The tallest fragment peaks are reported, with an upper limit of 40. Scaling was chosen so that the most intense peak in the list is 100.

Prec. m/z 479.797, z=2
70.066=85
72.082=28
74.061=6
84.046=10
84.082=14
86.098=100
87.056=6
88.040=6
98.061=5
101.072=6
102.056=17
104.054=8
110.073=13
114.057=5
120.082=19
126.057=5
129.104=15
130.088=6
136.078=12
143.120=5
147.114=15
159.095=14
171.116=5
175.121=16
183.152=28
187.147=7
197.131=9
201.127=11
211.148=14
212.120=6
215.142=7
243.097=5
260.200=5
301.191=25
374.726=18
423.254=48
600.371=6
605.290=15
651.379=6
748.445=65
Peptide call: LPPTVYLR, likely, 80% or something unlisted, unlikely, 20%
Fragment matches: [(86.098, "immonium L/I"), (70.066, "immonium P"), (748.445, "y(6)"), (423.254, "y(7)++"), (183.152, "a(2)"), (72.082, "immonium V"), (374.726, "y(6)++"), (175.121, "y(1)"), (211.148, "b(2)"), (136.078, "immonium Y"), (201.127, "int. TV"), (74.061, "immonium T")]

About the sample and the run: The sample derives from Homo sapiens. Sample conditions: strain: HK-2; material: cells; treatment: sodium oxalate. The proteins had been digested by trypsin. Instrument = Q Exactive; fragmentation = HCD.